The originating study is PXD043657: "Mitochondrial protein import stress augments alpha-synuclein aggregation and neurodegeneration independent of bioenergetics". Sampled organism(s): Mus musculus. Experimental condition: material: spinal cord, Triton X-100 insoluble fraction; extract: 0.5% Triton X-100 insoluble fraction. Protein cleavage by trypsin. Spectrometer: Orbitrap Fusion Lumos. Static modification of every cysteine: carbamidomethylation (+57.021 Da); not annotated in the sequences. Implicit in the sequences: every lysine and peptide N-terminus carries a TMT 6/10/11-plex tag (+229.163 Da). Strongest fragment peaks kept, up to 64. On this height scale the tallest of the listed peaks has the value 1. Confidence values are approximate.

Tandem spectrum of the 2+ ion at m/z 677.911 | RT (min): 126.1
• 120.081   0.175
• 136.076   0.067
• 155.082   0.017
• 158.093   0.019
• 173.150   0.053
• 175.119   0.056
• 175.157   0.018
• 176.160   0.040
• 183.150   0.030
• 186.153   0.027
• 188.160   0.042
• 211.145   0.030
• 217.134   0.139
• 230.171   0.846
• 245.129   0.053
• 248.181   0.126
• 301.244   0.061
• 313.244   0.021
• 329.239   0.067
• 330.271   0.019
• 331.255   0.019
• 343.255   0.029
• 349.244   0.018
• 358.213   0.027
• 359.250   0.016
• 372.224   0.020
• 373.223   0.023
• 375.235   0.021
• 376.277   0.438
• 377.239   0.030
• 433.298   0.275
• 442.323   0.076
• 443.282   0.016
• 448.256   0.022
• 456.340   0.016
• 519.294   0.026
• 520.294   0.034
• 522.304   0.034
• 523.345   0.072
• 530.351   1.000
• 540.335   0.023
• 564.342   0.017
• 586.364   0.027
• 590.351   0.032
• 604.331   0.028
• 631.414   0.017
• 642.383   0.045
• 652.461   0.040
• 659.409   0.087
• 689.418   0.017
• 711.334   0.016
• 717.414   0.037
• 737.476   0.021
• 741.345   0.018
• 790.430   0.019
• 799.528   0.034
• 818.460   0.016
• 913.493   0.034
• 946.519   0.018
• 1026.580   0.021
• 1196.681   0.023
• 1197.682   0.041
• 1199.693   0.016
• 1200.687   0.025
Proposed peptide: VLPIFYFAR (90%)
Mods: only the fixed ones
Calculated monoisotopic mass: 1353.8012 Da
Bond coverage: 5 of 8
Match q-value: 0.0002
Protein: Ubiquitin carboxyl-terminal hydrolase 19 (Usp19, Q3UJD6)
Species: Mus musculus
Residues whose order the peaks leave open: P3-I4, Y6-A8
Identified fragments:
mz,ion
120.081,imm F
136.076,imm Y
158.093,y1-NH3
175.119,y1
230.171,tag ion
301.244,a1
329.239,b1
442.323,b2
652.461,b4
799.528,b5
913.493,y7
1026.580,y8